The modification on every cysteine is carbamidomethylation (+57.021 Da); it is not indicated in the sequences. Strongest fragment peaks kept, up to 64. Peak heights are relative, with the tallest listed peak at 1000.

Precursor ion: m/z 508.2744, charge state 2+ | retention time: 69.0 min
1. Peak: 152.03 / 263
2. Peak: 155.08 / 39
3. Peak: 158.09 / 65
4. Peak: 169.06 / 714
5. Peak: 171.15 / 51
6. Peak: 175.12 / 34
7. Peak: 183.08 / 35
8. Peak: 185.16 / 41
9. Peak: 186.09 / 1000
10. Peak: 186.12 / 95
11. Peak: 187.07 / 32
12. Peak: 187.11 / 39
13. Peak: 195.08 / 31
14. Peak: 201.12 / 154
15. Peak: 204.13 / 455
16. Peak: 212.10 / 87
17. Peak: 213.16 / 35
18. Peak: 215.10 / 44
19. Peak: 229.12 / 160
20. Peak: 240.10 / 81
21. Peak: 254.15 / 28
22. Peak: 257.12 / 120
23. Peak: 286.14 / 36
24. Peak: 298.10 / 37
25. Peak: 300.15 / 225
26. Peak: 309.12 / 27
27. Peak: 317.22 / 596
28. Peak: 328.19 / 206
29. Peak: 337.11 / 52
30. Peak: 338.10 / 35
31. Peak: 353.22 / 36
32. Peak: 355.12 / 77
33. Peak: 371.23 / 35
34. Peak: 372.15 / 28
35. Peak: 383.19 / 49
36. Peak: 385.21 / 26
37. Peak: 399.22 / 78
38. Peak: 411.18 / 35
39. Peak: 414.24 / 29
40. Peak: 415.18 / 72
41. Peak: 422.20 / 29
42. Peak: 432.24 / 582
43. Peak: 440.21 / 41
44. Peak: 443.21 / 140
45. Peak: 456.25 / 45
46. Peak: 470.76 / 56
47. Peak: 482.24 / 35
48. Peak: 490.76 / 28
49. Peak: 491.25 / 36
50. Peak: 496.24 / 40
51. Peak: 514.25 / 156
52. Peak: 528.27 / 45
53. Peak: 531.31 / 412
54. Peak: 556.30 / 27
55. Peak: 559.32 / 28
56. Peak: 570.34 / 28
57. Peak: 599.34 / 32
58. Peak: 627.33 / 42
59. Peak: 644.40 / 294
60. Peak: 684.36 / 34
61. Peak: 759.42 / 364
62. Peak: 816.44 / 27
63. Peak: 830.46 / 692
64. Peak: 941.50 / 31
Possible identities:
#1 GQADLVDLGK - 0.99
Monoisotopic mass: 1014.5346 Da; Precursor error: -0.3 ppm; Protein match: PaxA, putative (SPO0227, Q5LX13); Residues: 398-407; Species: Ruegeria pomeroyi; Observed mass: 1014.534 Da; Stretches of unproven order: G1-Q2, G9-K10
Peak identities: y(2) 204.13, y(3) 317.22, y(4) 432.24, y(5) 531.31, y(6) 644.40, y(7) 759.42, y(8) 830.46, b(2) 186.09, b(3) 257.12, b(4) 372.15, y(2)-H2O 186.12, y(2)-NH3 187.11, y(4)-H2O 414.24, y(9)-NH3 941.50, y(9)-H2O²⁺ 470.76, b(2)-NH3 169.06, b(3)-NH3 240.10, b(4)-NH3 355.12, a(2) 158.09, int LV-CO 185.16, int AD 187.07, int DL-CO 201.12, int LV 213.16, int VD 215.10, int DL 229.12, int DLG 286.14, int ADL 300.15, int VDLG 385.21, int DLVD 443.21
Likely also present: VVEAGIDALK, 2+, precursor 507.79. Ions: b(3) 328.19, b(4) 399.22, b(7) 684.36, y(8) 816.44

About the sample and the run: Species in the dataset: Alteromonas macleodii and Ruegeria pomeroyi DSS-3. The sample: strain: DSS-3; material: cells; medium: acetate. The digest was prepared with trypsin. Tandem mass spectra were obtained on Orbitrap Fusion.